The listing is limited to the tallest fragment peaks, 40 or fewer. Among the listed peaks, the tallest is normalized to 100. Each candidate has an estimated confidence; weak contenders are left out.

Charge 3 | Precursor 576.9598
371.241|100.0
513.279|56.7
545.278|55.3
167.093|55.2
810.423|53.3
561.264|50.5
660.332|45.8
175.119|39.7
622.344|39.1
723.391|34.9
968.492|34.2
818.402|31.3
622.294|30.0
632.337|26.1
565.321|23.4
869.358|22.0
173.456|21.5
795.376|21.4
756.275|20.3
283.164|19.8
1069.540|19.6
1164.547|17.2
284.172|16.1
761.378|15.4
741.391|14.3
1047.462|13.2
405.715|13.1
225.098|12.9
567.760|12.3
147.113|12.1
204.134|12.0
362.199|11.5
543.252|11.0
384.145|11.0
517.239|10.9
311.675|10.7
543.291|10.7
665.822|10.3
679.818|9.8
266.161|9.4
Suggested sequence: DRSTTVTGTSTGH(cam)PVR [fairly high, 90%]
Elemental formula: C69H117N25O27
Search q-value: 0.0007
Source protein: Putative enoyl-[acyl-carrier-protein] reductase II (fabI, D5RC53)
Residues: 216-231
Protein's organism: Fusobacterium nucleatum
Order taken from the database: D1-T5, P14-V15
Ion assignments: y1+ (175.119), y3+ (371.241), y4+ (565.321), y4++ (283.164), y5+ (622.344), y5++ (311.675), y6+ (723.391), y6++ (362.199), y7+ (810.423), y7++ (405.715), y9+ (968.492), y10+ (1069.540), b5+ (561.264), b6+ (660.332), b7+ (761.378), b8+ (818.402), b12+ (1164.547), b13++ (679.818), b5-H2O+ (543.252), a6+ (632.337)

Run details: The sample was obtained from Fusobacterium nucleatum subsp. nucleatum ATCC 23726. Conditions of this sample: strain: ATCC 23726; material: cells; genome: NZ_CP028109.1. The protein sample was treated with trypsin for digestion. Peptides were fragmented with HCD and the spectra were recorded on Orbitrap Fusion.